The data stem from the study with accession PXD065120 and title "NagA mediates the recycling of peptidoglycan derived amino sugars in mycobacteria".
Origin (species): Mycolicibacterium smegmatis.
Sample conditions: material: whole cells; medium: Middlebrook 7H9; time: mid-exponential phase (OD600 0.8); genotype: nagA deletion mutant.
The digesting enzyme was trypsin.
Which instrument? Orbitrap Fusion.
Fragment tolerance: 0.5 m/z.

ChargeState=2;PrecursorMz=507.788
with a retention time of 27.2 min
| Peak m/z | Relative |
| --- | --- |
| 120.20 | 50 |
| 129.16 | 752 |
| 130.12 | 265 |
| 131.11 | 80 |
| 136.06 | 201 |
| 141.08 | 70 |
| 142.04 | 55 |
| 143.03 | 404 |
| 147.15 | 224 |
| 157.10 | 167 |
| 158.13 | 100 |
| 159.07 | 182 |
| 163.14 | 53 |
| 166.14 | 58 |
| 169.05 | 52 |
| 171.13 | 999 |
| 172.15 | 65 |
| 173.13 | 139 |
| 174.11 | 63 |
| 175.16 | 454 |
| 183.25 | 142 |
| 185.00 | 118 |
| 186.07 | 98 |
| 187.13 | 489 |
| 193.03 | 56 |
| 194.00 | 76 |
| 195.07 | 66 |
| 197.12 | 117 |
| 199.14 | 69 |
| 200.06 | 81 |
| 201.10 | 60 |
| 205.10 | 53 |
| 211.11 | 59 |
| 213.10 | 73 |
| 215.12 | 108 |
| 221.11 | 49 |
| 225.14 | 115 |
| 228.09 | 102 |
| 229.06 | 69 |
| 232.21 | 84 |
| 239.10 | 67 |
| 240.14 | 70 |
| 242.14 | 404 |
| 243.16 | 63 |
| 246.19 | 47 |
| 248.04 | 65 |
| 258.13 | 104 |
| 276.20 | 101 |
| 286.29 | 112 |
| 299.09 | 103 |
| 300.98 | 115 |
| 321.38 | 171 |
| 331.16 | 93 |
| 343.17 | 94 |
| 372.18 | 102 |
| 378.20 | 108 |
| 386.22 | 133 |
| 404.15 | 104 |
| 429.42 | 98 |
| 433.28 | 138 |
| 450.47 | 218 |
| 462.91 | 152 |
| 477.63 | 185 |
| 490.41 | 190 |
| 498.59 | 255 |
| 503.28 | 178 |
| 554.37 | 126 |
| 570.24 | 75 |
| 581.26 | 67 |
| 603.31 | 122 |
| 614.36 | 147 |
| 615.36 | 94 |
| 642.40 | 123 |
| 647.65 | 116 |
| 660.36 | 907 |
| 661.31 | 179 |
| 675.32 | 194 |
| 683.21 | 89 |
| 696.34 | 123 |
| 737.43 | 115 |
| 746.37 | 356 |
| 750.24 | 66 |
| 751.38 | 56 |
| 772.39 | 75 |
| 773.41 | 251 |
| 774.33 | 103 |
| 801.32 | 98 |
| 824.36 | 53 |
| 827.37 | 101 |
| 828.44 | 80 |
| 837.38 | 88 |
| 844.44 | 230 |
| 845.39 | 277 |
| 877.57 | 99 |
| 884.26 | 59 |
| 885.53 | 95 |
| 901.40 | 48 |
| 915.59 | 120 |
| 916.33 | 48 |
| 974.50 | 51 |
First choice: VAAIGTGNVGR (very high)
PTMs: none
Calculated mass: 1013.5618 Da
Matched intensity: 32%
Bonds covered: 9 of 10
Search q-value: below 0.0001
Protein: Uncharacterized protein (MSMEG_5586, A0R3T2)
Location: 5-15
Neutral mass: 1013.561 Da
Matched peaks:
- a2+, 143.03
- y1-H2O+, 157.10
- b2+, 171.13
- y1+, 175.16
- y2-NH3+, 215.12
- y2+, 232.21
- b3+, 242.14
- y3+, 331.16
- b7+, 570.24
- y6+, 603.31
- y7+, 660.36
- y7+ isotope, 661.31
- y8+, 773.41
- y8+ isotope, 774.33
- y9+, 844.44
- y10+, 915.59